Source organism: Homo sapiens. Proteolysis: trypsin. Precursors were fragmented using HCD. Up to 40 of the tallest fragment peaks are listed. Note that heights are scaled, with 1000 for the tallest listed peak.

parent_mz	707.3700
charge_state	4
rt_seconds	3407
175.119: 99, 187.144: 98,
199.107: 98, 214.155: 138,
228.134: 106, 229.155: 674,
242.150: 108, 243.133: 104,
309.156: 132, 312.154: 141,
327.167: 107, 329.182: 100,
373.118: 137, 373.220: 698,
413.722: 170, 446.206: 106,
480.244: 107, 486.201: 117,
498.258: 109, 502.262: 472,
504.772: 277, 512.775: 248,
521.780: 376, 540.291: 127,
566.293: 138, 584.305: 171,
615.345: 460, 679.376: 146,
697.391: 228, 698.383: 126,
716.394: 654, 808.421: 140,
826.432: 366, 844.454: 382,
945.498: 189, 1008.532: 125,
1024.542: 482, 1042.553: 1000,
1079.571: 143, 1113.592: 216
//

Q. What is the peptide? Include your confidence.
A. QISPASIELSALEM[+15.9949]GGLAPTQTLEPTR
ID confidence: secure, 99%

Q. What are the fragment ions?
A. 175.119 = y1, 199.107 = int(PT), 214.155 = a2, 228.134 = int(GGL), 242.150 = b2, 243.133 = int(IE), 309.156 = int(PTQ-H2O), 312.154 = b3-NH3, 327.167 = int(PTQ), 329.182 = b3, 373.220 = y3, 413.722 = y7-H2O 2+, 480.244 = b5-NH3, 498.258 = int(PASIE), 502.262 = y4, 512.775 = y9-H2O 2+, 521.780 = y9 2+, 566.293 = b6-H2O, 584.305 = b6, 615.345 = y5, 679.376 = b7-H2O, 697.391 = b7, 698.383 = y6-H2O, 716.394 = y6, 808.421 = b8-H2O, 826.432 = b8, 844.454 = y7, 945.498 = y8, 1008.532 = b10-H2O, 1024.542 = y9-H2O, 1042.553 = y9, 1079.571 = b11-H2O, 1113.592 = y10

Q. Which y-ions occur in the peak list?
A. y1, y3, y4, y5, y6, y7, y8, y9 and y10.

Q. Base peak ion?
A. Peak m/z 1042.553 -> y9: the last 9 residues (PTQTLEPTR), charge 1+.

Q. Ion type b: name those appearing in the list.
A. b2, b3, b6, b7 and b8.

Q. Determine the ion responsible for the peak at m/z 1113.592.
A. The peak at m/z 1113.592 belongs to y10, i.e. the last 10 residues (APTQTLEPTR), charge 1+.